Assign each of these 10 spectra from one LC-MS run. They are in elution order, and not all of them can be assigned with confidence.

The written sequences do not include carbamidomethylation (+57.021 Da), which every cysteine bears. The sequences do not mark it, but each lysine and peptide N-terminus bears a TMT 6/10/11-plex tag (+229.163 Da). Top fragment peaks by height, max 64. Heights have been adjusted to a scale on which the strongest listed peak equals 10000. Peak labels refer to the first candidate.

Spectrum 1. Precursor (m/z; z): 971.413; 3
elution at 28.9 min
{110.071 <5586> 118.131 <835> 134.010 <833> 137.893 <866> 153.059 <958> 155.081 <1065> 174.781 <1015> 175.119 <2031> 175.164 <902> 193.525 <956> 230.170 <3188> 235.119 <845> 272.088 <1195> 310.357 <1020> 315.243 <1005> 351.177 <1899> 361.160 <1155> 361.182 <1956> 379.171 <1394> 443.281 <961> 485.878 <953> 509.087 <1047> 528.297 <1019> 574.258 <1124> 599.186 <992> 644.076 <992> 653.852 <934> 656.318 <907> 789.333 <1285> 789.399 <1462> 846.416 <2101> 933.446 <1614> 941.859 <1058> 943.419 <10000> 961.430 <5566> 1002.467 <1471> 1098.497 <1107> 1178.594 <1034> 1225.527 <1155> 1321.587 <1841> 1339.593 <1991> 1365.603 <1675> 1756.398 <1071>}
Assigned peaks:
  175.119 y1 +R
  361.182 y3 +GE
  961.430 y10
  1098.497 y11 +H
  528.297 b4
  789.399 b7 +SSS
  846.416 b8 +G
  933.446 b9 +S
  1365.603 b14
  574.258 y6-H2O
  943.419 y10-H2O
  1321.587 y14-H3PO4
  1002.467 b10-H2O
  443.281 a3
  155.081 PG internal
  235.119 HP internal
  379.171 HPGS internal
  110.071 immonium H
  230.170 intact tag
Sequences that fit:
* PGSGSSSGSSNSGSQPGS[Phospho]HPGSQSGSGER [35%]
* PGSGSSSGSSNSGSQPGSHPGSQSGS[Phospho]GER [15%]
* PGSGSSSGSSNS[Phospho]GSQPGSHPGSQSGSGER [10%]
* PGSGSSSGSSNSGS[Phospho]QPGSHPGSQSGSGER [10%]

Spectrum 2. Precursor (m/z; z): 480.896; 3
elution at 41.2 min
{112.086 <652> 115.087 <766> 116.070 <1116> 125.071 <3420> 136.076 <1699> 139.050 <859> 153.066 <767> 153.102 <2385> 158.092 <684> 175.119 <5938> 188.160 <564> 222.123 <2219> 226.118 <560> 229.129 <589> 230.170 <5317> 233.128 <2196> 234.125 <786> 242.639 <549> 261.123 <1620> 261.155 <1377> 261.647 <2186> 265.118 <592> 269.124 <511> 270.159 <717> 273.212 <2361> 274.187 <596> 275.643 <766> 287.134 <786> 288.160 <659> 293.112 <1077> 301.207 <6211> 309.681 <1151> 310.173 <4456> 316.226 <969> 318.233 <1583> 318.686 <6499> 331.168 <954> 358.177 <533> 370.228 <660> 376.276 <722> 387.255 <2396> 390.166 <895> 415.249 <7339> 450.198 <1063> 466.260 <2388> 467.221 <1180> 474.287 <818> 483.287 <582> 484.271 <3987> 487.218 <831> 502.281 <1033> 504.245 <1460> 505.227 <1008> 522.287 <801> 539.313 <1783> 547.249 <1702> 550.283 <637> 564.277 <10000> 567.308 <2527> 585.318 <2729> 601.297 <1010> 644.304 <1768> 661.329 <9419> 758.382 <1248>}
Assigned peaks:
  175.119 y1 +R
  467.221 y3 +YE
  564.277 y4 +P
  661.329 y5 +P
  331.168 y5++
  758.382 y6 +P
  301.207 b1 +A
  415.249 b2 +N
  502.281 b3 +S
  158.092 y1-NH3
  287.134 y2-NH3
  450.198 y3-NH3
  547.249 y4-NH3
  644.304 y5-NH3
  484.271 b3-H2O
  585.318 b4-H3PO4
  273.212 a1
  387.255 a2
  474.287 a3
  233.128 PY-CO internal
  261.123 PY internal
  265.118 YE-CO internal
  293.112 YE internal
  358.177 PPY internal
  390.166 PYE internal
  487.218 PPYE internal
  112.086 immonium R-NH3
  136.076 immonium Y
  230.170 intact tag
Sequences that fit:
* ANST[Phospho]PPPYER [75%]
* ANS[Phospho]TPPPYER [25%]

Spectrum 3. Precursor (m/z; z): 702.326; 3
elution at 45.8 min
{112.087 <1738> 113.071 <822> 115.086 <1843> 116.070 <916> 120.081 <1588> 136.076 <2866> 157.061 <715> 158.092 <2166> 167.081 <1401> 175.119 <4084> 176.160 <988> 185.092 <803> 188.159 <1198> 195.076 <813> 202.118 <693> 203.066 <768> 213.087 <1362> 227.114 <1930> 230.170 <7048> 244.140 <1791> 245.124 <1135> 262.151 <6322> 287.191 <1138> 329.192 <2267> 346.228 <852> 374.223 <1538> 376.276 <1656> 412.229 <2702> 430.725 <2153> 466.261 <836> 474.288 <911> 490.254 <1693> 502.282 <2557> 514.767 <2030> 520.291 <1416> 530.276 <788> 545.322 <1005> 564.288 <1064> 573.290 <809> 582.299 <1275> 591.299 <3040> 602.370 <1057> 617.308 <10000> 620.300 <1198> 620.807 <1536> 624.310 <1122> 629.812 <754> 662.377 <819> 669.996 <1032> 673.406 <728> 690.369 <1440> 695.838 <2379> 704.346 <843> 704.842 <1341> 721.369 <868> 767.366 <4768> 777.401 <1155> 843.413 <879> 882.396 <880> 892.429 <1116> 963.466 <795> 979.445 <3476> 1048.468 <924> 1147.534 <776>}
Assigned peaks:
  175.119 y1 +R
  262.151 y2 +S
  620.300 y5 +TQE
  767.366 y6 +F
  882.396 y7 +D
  979.445 y8 +P
  287.191 b1 +G
  374.223 b2 +S
  502.282 b3 +Q
  617.308 b4 +N[Deamidated]
  158.092 y1-NH3
  244.140 y2-H2O
  245.124 y2-NH3
  1048.468 y9-H2O
  1147.534 y10-H2O
  695.838 y12-H3PO4++
  514.767 b8-H3PO4++
  620.807 b10-H3PO4++
  346.228 a2
  474.288 a3
  167.081 SP-H2O internal
  185.092 SP internal
  213.087 PD internal
  112.087 immonium R-NH3
  120.081 immonium F
  230.170 intact tag
Sequences that fit:
* GSQN[Deamidated]S[Phospho]RVSPDFTQESR [90%]
Residues whose order the peaks leave open: S5-S8, T12-E14

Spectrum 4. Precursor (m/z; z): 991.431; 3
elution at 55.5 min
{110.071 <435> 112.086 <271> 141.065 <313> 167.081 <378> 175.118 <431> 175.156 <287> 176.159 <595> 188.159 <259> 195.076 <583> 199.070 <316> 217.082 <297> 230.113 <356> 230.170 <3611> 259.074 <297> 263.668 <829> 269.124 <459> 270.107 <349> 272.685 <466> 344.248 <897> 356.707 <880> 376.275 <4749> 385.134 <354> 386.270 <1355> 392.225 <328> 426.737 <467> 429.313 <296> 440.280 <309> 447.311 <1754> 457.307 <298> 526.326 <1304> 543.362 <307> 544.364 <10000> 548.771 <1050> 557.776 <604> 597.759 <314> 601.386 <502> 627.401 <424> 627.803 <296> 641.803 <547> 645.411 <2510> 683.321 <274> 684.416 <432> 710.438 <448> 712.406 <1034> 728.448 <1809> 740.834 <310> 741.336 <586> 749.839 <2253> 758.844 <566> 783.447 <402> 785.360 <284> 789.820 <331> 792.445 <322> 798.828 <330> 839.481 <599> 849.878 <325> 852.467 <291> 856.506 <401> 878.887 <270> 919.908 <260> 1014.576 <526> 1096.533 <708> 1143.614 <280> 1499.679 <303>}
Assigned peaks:
  376.275 y1 +K
  447.311 y2 +A
  544.364 y3 +P
  272.685 y3++
  645.411 y4 +T
  792.445 y5 +M[Oxidation]
  386.270 b1 +R
  457.307 b2 +A
  627.401 y4-H2O
  728.448 y5-CH4SO
  856.506 y6-CH4SO
  1014.576 y8-CH4SO
  1143.614 y9-CH4SO
  440.280 b2-NH3
  526.326 b3-H3PO4
  263.668 b3-H3PO4++
  712.406 b4-H3PO4
  356.707 b4-H3PO4++
  783.447 b5-H3PO4
  392.225 b5-H3PO4++
  597.759 b8-NH3++
  429.313 a2
  199.070 SE-H2O internal
  217.082 SE internal
  230.113 TQ internal
  112.086 immonium R-NH3
  230.170 intact tag
Sequences that fit:
* RAS[Phospho]WASENGET[Phospho]DAEGTQM[Oxidation]TPAK isolated at M+1 [40%]
* RAS[Phospho]WASENGETDAEGT[Phospho]QM[Oxidation]TPAK isolated at M+1 [30%]
* RAS[Phospho]WAS[Phospho]ENGETDAEGTQM[Oxidation]TPAK isolated at M+1 [20%]

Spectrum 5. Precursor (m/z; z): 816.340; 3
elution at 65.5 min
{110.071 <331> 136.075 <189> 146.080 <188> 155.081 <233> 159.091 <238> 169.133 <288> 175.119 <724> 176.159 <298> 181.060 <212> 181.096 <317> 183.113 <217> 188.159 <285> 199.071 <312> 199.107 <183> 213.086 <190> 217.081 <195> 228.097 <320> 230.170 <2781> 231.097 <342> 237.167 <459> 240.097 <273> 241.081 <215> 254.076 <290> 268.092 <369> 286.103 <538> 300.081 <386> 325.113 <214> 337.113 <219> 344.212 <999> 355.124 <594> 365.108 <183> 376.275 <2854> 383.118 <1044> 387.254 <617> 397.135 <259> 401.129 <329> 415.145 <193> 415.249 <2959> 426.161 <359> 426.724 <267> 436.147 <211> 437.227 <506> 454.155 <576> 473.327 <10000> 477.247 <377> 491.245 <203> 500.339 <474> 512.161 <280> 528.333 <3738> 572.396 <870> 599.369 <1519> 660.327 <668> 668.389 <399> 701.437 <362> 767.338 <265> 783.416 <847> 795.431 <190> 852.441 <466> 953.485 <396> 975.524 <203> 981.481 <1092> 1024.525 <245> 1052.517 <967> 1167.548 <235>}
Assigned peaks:
  376.275 y1 +K
  473.327 y2 +P
  237.167 y2++
  572.396 y3 +V
  701.437 y4 +E
  344.212 b1 +N
  415.249 b2 +A
  528.333 b3 +I
  599.369 b4 +A
  668.389 b5-H3PO4
  783.416 b6-H3PO4
  387.254 a2
  500.339 a3
  199.071 DT-H2O internal
  213.086 TE-H2O internal
  217.081 DT internal
  231.097 TE internal
  230.170 intact tag
Sequences that fit:
* NAIAS[Phospho]DS[Phospho]EADS[Phospho]DTEVPK [45%]
* NAIAS[Phospho]DSEADS[Phospho]DT[Phospho]EVPK [25%]
* NAIAS[Phospho]DS[Phospho]EADSDT[Phospho]EVPK [15%]
* NAIASDS[Phospho]EADS[Phospho]DT[Phospho]EVPK [5%]

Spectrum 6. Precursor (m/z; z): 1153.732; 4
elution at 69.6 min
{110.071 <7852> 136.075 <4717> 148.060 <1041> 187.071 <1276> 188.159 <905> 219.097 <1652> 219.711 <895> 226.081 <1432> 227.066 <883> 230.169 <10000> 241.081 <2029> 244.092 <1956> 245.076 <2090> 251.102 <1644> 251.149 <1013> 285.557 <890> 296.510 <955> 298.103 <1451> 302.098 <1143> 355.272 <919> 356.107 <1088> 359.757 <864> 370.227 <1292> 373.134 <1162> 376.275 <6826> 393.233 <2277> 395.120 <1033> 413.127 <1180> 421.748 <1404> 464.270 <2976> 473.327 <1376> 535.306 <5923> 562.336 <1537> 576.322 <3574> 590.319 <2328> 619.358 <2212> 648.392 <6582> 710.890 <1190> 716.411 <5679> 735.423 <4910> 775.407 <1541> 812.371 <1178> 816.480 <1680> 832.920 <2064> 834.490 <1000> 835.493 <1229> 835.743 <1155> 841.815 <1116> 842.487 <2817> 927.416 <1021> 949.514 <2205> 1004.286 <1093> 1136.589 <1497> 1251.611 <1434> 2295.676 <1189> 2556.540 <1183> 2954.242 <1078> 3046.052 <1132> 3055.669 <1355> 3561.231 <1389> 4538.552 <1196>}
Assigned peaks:
  376.275 y1 +K
  562.336 y3 +AD
  619.358 y4 +G
  716.411 y5 +P
  842.487 b5
  421.748 b5++
  590.319 b8++ +EAH
  710.890 b10++ +LQ
  775.407 b11++ +E
  832.920 b12++ +D
  244.092 GAD internal
  373.134 QED internal
  110.071 immonium H
  230.169 intact tag
Sequences that fit:
* LLRDDEAHLQEDQGEEECFHDCS[Phospho]AS[Phospho]FEEEPGADK isolated at M+1 [85%]
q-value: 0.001 | Residues whose order the peaks leave open: L1-D5, E6-H8, L9-Q10, Q13-E29, A32-D33

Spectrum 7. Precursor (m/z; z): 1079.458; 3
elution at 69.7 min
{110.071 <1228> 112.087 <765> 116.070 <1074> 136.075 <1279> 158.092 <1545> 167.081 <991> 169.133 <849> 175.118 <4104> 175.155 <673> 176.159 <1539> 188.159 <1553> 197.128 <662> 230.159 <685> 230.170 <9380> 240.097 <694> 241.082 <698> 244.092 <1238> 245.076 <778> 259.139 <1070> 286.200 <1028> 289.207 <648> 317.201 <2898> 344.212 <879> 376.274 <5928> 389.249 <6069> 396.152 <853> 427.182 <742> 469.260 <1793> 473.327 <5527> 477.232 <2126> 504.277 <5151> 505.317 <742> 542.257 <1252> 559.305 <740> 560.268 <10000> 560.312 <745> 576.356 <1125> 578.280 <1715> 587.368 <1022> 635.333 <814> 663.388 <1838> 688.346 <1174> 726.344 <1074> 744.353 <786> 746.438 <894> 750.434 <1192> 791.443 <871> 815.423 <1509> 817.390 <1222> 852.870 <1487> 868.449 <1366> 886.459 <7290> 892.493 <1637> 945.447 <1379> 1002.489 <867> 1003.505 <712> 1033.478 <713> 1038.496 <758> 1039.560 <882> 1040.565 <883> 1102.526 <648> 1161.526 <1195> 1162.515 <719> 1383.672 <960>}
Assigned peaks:
  175.118 y1 +R
  389.249 y3 +LT
  504.277 y4 +D
  815.423 y7 +PVD
  886.459 y8 +A
  317.201 b1 +S
  477.232 b2 +C
  578.280 b3 +T
  158.092 y1-NH3
  259.139 y2-NH3
  868.449 y8-H2O
  1383.672 y13-H3PO4
  560.268 b3-H2O
  744.353 b5-H3PO4
  289.207 a1
  169.133 PV-CO internal
  197.128 PV internal
  244.092 DQ internal
  245.076 ED internal
  427.182 PVDD internal
  110.071 immonium H
  112.087 immonium R-NH3
  230.170 intact tag
Sequences that fit:
* SCTPS[Phospho]PDQIS[Phospho]HRAS[Phospho]LEDAPVDDLTR [75%]
* SCT[Phospho]PSPDQIS[Phospho]HRAS[Phospho]LEDAPVDDLTR [5%]

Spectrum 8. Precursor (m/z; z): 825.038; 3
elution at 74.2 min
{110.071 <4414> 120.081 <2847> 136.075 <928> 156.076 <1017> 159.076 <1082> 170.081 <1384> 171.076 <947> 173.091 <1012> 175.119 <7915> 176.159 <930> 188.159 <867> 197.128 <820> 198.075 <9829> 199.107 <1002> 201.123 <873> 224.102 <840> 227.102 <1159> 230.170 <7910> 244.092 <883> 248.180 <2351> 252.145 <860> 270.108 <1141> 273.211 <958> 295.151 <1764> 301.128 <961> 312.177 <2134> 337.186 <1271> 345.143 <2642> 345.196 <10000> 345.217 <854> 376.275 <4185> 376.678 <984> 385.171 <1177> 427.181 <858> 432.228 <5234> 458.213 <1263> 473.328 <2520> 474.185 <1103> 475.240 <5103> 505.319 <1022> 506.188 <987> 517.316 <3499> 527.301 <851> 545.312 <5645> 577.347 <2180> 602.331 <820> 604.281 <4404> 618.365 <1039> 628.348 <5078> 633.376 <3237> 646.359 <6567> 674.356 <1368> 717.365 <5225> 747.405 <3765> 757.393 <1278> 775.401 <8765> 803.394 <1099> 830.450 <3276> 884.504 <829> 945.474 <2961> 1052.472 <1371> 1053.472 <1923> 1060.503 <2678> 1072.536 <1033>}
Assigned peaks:
  175.119 y1 +R
  312.177 y2 +H
  475.240 y3 +Y
  604.281 y4 +E
  717.365 y5 +L
  830.450 y6 +L
  945.474 y7 +D
  1060.503 y8 +D
  345.196 b1 +N[Deamidated]
  295.151 y2-NH3
  458.213 y3-NH3
  527.301 b3-H3PO4
  628.348 b4-H3PO4
  757.393 b5-H3PO4
  1072.536 b8-H3PO4
  110.071 immonium H
  136.075 immonium Y
  230.170 intact tag
Sequences that fit:
* N[Deamidated]S[Phospho]ITEISDNEDDLLEYHR [90%]
Residues whose order the peaks leave open: S2-E10

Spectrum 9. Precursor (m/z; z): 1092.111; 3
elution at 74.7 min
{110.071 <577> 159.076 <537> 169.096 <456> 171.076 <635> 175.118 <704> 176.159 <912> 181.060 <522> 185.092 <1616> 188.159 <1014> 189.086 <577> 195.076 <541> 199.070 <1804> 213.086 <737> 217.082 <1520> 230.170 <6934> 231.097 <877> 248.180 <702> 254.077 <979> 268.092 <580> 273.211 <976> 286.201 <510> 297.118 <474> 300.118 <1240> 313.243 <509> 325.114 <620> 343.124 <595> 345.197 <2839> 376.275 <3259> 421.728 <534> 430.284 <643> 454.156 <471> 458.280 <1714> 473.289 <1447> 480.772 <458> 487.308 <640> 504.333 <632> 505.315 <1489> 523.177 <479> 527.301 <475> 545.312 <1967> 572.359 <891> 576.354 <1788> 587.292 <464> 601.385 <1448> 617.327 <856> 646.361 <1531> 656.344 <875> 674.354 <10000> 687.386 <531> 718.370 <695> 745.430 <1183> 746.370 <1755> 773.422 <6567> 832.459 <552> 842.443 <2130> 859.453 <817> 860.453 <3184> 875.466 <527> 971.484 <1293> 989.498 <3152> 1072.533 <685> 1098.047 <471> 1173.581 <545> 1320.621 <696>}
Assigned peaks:
  345.197 b1 +D
  458.280 b2 +L
  545.312 b3 +S
  674.354 b4 +E
  773.422 b5 +V
  860.453 b6 +S
  989.498 b7 +E
  1320.621 b10 +TTE
  1098.047 b16++
  159.076 y2-H2O
  527.301 b3-H2O
  656.344 b4-H2O
  842.443 b6-H2O
  971.484 b7-H2O
  1072.533 b8-H2O
  1173.581 b9-H2O
  430.284 a2
  646.361 a4
  745.430 a5
  832.459 a6
  171.076 ST-H2O internal
  189.086 ST internal
  199.070 SE-H2O internal
  213.086 ET-H2O internal
  217.082 SE internal
  231.097 ET internal
  473.289 KD internal
  572.359 DVK internal
  687.386 DVKD internal
  230.170 intact tag
Sequences that fit:
* DLSEVSETTESTDVKDSS[Phospho]EAS[Phospho]DS[Phospho]AS [15%]
* DLSEVSETTESTDVKDS[Phospho]SEAS[Phospho]DS[Phospho]AS [15%]
* DLSEVSETTESTDVKDS[Phospho]S[Phospho]EASDS[Phospho]AS [10%]
* DLSEVSETTESTDVKDS[Phospho]S[Phospho]EAS[Phospho]DSAS [10%]

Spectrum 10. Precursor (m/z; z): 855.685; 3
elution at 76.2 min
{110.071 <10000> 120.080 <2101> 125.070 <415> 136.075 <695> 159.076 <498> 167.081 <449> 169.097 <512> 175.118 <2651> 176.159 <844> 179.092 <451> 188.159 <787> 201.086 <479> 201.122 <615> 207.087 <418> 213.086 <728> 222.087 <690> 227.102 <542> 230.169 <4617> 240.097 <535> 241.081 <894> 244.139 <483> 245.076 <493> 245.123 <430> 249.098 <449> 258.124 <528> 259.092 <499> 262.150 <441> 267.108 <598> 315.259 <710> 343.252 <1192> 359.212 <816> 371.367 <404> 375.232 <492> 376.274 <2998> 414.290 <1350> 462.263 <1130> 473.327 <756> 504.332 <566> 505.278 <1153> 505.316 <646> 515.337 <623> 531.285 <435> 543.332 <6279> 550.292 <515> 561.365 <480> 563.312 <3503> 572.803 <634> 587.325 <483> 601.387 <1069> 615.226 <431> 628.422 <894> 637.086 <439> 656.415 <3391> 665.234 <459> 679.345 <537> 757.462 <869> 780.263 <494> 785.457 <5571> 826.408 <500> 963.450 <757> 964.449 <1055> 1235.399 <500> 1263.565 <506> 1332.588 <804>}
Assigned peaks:
  175.118 y1 +R
  262.150 y2 +S
  375.232 y3 +L
  563.312 y5 +ST
  343.252 b1 +L
  414.290 b2 +A
  543.332 b3 +E
  656.415 b4 +I
  785.457 b5 +E
  505.278 b7++ +HS
  244.139 y2-H2O
  245.123 y2-NH3
  315.259 a1
  515.337 a3
  628.422 a4
  757.462 a5
  201.086 AE internal
  201.122 LS internal
  249.098 EH-H2O internal
  267.108 EH internal
  110.071 immonium H
  120.080 immonium F
  230.169 intact tag
Sequences that fit:
* LAEIEHSS[Phospho]TES[Phospho]S[Phospho]FDSTLSR [20%]
* LAEIEHSS[Phospho]T[Phospho]ES[Phospho]SFDSTLSR [15%]
* LAEIEHSS[Phospho]T[Phospho]ESS[Phospho]FDSTLSR [15%]
* LAEIEHSST[Phospho]ES[Phospho]S[Phospho]FDSTLSR [10%]

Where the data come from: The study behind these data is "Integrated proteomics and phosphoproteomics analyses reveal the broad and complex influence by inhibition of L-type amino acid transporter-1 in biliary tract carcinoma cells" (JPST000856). The sample comes from Homo sapiens. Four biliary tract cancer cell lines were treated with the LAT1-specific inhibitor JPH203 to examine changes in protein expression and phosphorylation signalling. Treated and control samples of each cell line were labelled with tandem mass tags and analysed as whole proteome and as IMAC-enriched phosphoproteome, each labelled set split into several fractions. Sample details: strain: KKU-100; material: biliary tract cancer cells; extract: IMAC phosphopeptide enrichment. Digestion of the proteins employed trypsin. Recorded on Q Exactive.